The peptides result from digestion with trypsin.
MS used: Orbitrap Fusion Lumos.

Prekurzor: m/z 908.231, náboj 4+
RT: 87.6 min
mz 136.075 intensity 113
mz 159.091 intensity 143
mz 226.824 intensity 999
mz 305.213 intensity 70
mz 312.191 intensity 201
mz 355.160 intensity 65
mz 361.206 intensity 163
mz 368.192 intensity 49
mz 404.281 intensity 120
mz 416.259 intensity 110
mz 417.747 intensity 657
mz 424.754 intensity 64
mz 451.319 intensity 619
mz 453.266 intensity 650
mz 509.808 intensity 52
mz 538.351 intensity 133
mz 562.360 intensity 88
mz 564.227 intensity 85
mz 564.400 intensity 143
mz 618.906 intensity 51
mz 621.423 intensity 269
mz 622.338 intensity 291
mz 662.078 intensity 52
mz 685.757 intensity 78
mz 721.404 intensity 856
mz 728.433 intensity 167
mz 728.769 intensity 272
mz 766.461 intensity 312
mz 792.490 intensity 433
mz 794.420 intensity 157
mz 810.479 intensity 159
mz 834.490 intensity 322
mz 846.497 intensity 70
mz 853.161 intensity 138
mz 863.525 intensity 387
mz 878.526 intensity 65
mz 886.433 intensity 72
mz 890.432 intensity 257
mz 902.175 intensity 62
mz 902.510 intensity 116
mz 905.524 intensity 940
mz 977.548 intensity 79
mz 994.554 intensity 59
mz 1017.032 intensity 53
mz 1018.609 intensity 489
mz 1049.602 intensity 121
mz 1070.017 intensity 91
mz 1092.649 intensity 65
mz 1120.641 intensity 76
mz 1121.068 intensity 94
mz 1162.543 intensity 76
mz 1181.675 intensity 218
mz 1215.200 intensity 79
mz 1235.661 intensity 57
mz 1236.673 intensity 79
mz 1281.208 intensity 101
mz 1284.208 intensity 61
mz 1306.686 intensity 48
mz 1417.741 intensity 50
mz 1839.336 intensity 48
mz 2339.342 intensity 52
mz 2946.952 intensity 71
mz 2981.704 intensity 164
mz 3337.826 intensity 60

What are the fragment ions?
136.075 = imm. Y; 159.091 = imm. W; 305.213 = cleaved tag; 312.191 = int. PIT; 451.319 = y1; 564.400 = y2; 621.423 = y3; 622.338 = b3; 721.404 = b4; 792.490 = y5; 834.490 = b5; 846.497 = y6-NH3; 863.525 = y6; 905.524 = b6; 1018.609 = b7; 1049.602 = y7; 1120.641 = y8; 1181.675 = b8; 1235.661 = y9; 1236.673 = y9 13C; 1417.741 = y11-NH3

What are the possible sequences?
[TMTpro]-TSEVIAIYPITPSSTMAEQADAWAGNGLK[TMTpro]
Confidence in the match: 99%

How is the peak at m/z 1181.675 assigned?
m/z 1181.675, ion b8, the first 8 residues (TSEVIAIY), charge 1+.

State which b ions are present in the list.
b3, b4, b5, b6, b7 and b8.

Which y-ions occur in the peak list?
y1, y2, y3, y5, y6, y7, y8 and y9.

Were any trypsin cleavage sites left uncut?
None.